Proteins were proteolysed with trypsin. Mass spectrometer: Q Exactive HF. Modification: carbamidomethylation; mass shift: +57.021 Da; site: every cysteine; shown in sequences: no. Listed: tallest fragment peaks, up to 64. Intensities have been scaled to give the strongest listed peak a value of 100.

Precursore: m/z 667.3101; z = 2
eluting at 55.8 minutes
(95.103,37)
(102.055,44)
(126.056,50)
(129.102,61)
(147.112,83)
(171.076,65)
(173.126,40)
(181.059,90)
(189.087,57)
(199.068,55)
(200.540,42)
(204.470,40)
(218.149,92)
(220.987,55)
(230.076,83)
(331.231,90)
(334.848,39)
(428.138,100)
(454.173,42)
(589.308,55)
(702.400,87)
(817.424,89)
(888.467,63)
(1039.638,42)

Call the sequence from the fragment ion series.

Taking the precursor at m/z 667.3101 with its charge of 2+, we get a neutral mass of 1332.606 Da.

Start at 19.018 (water plus a proton) and follow the y series from the C-terminus:
y1 147.112: +128.094 = K
y2 218.149: +71.037 = A
y3 331.231: +113.082 = L/I
y5 589.308: +258.077 = tentatively E + E
y6 702.400: +113.092 = L/I
y7 817.424: +115.024 = D
y8 888.467: +71.043 = A
From the final y ion to the whole peptide (MH+): 445.15 = an open gap

Reading, N- to C-terminus: [gap 445.15]ADL[gap 258.077]LAK (unresolved stretches are given as masses). I and L are not distinguished.

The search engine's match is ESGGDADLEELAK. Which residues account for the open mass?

445.15 Da is ESGGD, whose residues add up to 445.144.
258.077 Da is EE, whose residues add up to 258.085.
Calculated mass 1332.605 Da; observed 1332.606 Da.

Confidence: 99%
Explained peaks: 102.055 is a1, 129.102 is y1-H2O, 147.112 is y1, 189.087 is a2, 199.068 is b2-H2O, 218.149 is y2, 230.076 is internal GGD, 331.231 is y3, 428.138 is b5-H2O, 589.308 is y5, 702.400 is y6, 817.424 is y7, 888.467 is y8